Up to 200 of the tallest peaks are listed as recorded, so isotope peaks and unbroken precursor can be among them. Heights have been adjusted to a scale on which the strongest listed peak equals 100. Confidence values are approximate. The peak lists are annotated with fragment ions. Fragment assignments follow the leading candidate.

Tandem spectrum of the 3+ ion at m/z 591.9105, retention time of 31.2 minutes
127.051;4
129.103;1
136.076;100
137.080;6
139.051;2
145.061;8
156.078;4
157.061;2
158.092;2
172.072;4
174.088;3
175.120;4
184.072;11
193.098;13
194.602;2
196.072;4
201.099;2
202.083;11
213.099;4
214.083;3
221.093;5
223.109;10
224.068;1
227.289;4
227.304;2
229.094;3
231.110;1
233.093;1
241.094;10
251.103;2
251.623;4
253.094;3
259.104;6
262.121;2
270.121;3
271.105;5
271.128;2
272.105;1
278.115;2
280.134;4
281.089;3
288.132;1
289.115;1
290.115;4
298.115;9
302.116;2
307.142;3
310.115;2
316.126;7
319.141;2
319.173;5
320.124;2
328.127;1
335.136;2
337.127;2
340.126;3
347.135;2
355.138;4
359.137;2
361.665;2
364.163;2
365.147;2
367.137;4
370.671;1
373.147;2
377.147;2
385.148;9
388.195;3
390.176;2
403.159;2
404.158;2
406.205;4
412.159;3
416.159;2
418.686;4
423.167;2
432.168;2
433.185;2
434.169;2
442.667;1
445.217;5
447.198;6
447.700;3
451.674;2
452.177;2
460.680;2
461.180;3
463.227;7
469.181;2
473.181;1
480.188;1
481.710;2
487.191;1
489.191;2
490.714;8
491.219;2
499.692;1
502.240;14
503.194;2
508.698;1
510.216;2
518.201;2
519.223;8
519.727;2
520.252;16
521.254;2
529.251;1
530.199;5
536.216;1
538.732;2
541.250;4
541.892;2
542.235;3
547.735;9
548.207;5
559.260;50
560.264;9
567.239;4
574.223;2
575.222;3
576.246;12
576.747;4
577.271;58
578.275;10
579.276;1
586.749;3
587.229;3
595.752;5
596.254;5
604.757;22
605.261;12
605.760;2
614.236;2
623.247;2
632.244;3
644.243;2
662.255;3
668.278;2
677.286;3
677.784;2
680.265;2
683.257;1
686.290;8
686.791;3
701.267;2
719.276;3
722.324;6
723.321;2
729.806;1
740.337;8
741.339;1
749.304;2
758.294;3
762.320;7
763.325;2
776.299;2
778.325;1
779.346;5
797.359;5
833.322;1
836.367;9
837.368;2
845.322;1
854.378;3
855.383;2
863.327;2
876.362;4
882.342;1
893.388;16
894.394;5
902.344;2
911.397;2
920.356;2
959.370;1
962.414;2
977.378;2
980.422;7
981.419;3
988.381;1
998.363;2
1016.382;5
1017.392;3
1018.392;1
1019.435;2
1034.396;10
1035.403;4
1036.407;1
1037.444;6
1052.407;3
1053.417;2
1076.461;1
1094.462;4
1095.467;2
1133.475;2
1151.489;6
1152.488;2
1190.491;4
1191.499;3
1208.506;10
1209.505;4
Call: no peptide assigned

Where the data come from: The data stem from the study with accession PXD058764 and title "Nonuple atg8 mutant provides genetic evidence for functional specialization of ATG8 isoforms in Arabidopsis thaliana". The sample derives from Arabidopsis thaliana. Conditions of this sample: strain: Col-0; material: seedlings, 7-day-old; extract: streptavidin pull-down of biotinylated proteins, on-bead trypsin digest. Digestion of the proteins employed trypsin. Instrument: Orbitrap Exploris 480 (fragmentation by HCD).